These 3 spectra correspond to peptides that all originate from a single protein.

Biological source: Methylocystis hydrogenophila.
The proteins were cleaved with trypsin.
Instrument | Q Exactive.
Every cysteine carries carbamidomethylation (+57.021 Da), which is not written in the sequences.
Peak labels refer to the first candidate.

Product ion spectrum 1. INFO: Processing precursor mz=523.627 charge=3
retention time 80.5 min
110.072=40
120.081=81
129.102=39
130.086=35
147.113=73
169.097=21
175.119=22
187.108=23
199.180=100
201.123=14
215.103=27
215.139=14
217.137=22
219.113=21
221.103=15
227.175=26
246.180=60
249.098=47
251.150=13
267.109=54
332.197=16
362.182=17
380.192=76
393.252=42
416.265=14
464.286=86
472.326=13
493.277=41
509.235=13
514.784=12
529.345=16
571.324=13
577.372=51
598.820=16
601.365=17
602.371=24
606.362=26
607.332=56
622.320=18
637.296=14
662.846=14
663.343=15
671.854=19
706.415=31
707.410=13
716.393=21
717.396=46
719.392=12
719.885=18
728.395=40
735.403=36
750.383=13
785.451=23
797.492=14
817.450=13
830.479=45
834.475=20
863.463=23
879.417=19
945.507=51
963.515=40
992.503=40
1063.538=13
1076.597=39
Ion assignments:
147.11,y1
246.18,y2
393.25,y3
464.29,y4
577.37,y5
706.42,y6
834.48,y7
963.52,y8
1076.60,y9
607.33,y10²⁺
671.85,y11²⁺
728.40,y12²⁺
227.18,b2
493.28,b4
606.36,b5
735.40,b6
863.46,b7
992.50,b8
129.10,y1-H2O
130.09,y1-NH3
817.45,y7-NH3
945.51,y8-H2O
598.82,y10-NH3²⁺
662.85,y11-H2O²⁺
663.34,y11-NH3²⁺
719.39,y12-H2O²⁺
719.89,y12-NH3²⁺
717.40,b6-H2O
199.18,a2
707.41,a6
219.11,internal AF
249.10,internal EH-H2O
251.15,internal HI
267.11,internal EH
332.20,internal IAF
362.18,internal LEH-H2O
380.19,internal LEH
509.24,internal EHIE
110.07,imm(H)
120.08,imm(F)
Top candidate: LLEHIEQEIAFVK
Conf.: confident, 99%

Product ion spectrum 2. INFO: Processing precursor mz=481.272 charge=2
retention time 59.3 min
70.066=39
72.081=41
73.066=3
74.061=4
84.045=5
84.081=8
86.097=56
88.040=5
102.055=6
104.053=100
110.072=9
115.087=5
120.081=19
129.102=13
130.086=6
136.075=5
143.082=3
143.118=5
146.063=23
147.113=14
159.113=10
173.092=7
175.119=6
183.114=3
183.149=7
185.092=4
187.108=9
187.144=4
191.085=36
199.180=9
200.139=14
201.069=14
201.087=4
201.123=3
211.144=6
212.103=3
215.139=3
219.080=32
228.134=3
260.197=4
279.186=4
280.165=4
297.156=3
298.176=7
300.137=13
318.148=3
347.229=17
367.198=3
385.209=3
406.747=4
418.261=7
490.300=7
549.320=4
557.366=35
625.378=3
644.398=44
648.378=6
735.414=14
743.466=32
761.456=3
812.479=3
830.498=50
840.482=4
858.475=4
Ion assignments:
147.11,y1
260.20,y2
347.23,y3
557.37,y5
279.19,y5²⁺
644.40,y6
743.47,y7
830.50,y8
219.08,b2
318.15,b3
129.10,y1-H2O
130.09,y1-NH3
406.75,y8-H2O²⁺
201.07,b2-H2O
300.14,b3-H2O
191.09,a2
159.11,internal SV-CO
183.11,internal IS-H2O
183.15,internal PI-CO
185.09,internal SP
187.11,internal SV
201.12,internal IS
211.14,internal PI
280.17,internal SPI-H2O
298.18,internal SPI
385.21,internal SPIS
70.07,imm(P)
72.08,imm(V)
84.08,imm(K-NH3)
86.10,imm(L/I)
104.05,imm(M)
Top candidate: MSVSPISLK
Conf.: confident, 99%

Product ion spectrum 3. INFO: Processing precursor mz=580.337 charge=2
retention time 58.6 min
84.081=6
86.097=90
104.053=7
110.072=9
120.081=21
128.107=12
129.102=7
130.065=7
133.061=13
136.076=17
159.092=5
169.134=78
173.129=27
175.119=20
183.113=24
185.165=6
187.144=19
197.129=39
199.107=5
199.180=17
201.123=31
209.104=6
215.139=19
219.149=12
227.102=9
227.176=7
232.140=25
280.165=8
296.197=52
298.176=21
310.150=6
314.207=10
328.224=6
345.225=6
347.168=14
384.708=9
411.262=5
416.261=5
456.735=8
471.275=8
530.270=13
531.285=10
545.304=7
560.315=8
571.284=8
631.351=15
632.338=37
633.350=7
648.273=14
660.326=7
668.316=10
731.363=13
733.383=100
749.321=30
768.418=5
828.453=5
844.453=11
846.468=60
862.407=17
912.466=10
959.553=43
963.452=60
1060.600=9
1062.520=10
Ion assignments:
175.12,y1
416.26,y3
545.30,y4
632.34,y5
733.38,y6
846.47,y7
959.55,y8
1060.60,y9
201.12,b2
314.21,b3
828.45,y7-H2O
471.28,y8-H2O²⁺
183.11,b2-H2O
296.20,b3-H2O
173.13,a2
187.14,internal TL-CO
197.13,internal TL-H2O
199.18,internal LL-CO
215.14,internal TL
227.18,internal LL
328.22,internal TLL
86.10,imm(L/I)
Top candidate: VTLLTSEQLR
Conf.: confident, 99%

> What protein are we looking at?
Polyphosphate kinase (ppk, A0ABX6EDZ2, Methylocystis rosea).

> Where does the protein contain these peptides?
VTLLTSEQLR (121-130), MSVSPISLK (535-543), LLEHIEQEIAFVK (546-558).

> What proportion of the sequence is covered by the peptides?
Coverage = 32/744 residues = 4%.